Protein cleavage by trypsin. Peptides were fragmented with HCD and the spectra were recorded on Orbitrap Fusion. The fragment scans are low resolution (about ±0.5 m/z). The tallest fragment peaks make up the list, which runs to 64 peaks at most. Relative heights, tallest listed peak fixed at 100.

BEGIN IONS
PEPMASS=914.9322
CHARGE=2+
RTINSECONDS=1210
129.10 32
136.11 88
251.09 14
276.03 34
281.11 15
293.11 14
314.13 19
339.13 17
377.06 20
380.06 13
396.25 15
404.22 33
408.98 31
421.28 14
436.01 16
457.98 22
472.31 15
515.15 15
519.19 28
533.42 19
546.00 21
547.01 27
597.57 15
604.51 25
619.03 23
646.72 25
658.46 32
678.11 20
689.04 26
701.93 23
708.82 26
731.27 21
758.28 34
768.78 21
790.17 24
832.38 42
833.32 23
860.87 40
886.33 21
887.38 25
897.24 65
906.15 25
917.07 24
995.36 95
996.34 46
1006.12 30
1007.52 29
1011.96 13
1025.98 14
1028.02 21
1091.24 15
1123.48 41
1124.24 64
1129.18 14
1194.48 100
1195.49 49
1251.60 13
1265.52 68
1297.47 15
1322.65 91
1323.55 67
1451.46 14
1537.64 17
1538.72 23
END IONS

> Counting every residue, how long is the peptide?
17 residues.

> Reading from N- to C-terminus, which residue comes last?
Arginine (R).

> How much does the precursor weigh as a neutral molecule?
1827.850 Da, where the mass equals 2 times (m/z − 1.00728).

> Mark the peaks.
276.03	y2 +TR
404.22	y3 +Q
731.27	y6 +QAQ
832.38	y7 +T
995.36	y8 +Y
1123.48	y9 +Q
1194.48	y10 +A
1265.52	y11 +A
1322.65	y12 +G
1537.64	y14 +SQ
129.10	b2 +AG
1297.47	b13
515.15	y4-NH3
546.00	b6-H2O
547.01	b6-NH3
906.15	precursor-H2O 2+
136.11	imm(Y)
833.32	y7 isotope
996.34	y8 isotope
1195.49	y10 isotope
1323.55	y12 isotope

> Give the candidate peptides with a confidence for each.
AGYSQGAAQYTQAQQTR (99%)